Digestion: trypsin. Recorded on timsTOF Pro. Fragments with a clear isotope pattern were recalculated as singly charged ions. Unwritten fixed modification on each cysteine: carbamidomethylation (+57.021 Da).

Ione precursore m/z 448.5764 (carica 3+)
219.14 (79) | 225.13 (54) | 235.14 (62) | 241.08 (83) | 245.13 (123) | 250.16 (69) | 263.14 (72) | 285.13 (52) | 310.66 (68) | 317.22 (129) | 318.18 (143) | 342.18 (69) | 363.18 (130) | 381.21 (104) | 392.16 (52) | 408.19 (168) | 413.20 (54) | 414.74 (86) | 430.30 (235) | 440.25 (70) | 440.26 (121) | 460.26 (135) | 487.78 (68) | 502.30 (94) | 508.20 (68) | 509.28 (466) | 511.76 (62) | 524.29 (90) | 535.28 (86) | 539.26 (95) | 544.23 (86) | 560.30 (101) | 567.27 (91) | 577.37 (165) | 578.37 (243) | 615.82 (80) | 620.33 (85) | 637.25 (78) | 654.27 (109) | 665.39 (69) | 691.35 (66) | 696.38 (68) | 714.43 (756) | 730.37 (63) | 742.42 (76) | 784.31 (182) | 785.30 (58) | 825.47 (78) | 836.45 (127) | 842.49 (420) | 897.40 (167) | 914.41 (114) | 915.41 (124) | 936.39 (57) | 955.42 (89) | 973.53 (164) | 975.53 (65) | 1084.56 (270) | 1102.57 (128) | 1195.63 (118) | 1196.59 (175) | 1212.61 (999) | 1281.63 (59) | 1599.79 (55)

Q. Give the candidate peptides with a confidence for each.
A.
1. IQEMQHFLGLK (confidence 99%)

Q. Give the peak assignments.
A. 317.22 is y3 | 430.30 is y4 | 577.37 is y5 | 714.43 is y6 | 842.49 is y7 | 973.53 is y8 | 1102.57 is y9 | 615.82 is y10²⁺ | 914.41 is b7 | 825.47 is y7-NH3 | 1084.56 is y9-H2O | 1212.61 is y10-H2O | 897.40 is b7-NH3 | 285.13 is internal HF | 413.20 is internal QHF | 544.23 is internal MQHF | 915.41 is b7 M+1

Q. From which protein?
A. Macrophage metalloelastase (MMP12, P39900), residues 64 to 74.

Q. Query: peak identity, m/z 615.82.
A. Assignment for m/z 615.82: y10²⁺, i.e. the last 10 residues (QEMQHFLGLK), charge 2+.

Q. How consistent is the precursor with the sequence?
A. That is an error of +0.5 ppm, since the calculated m/z is 448.5762.